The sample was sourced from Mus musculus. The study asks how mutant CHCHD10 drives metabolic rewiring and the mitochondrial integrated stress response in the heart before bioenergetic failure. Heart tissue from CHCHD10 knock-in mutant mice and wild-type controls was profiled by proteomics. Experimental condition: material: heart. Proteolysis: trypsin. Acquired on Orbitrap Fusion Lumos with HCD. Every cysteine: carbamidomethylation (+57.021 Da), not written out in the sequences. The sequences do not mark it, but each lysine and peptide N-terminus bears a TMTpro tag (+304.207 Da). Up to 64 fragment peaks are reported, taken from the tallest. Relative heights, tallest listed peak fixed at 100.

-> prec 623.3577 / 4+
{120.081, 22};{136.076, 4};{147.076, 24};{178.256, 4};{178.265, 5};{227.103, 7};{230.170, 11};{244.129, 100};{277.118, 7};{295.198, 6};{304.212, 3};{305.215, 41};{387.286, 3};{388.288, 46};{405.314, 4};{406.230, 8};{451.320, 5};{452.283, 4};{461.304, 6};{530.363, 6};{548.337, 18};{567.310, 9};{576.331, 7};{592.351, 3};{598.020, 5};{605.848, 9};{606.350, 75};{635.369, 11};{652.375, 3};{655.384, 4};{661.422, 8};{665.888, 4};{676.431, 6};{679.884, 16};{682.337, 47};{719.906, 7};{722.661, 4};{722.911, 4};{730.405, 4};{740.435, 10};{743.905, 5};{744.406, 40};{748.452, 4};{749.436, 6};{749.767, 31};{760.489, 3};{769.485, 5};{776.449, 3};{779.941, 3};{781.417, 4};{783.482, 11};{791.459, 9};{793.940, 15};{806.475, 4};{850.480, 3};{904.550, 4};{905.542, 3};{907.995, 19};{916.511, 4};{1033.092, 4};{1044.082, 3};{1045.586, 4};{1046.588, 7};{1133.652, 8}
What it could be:
#1 FDDPKFEVIDKPQ | very strong, 99%
Modified residues: only the fixed ones
Formula: C97[13C]21H183N19[15N]6O32
Precursor mass error: +1.2 ppm
Taxon: Mus musculus
Precursor neutral mass: 2489.402 Da
Termini: one end was not made by the enzyme
Residues whose order the peaks leave open: P4-K5
Identified fragments: 147.076 = y1+ +Q, 244.129 = y2+ +P, 676.431 = y3+ +K, 791.459 = y4+ +D, 904.550 = y5+ +I, 452.283 = b1+ +F, 567.310 = b2+ +D, 682.337 = b3+ +D, 606.350 = b5++ +PK, 679.884 = b6++ +F, 744.406 = b7++ +E, 793.940 = b8++ +V, 850.480 = b9++ +I, 907.995 = b10++ +D, 749.767 = b11+++ +K, 227.103 = y2-NH3+, 277.118 = int FE, 530.363 = int PK, 548.337 = int DK, 661.422 = int IDK, 760.489 = int VIDK, 806.475 = int PKFE, 905.542 = int PKFEV, 120.081 = imm. F, 305.215 = whole tag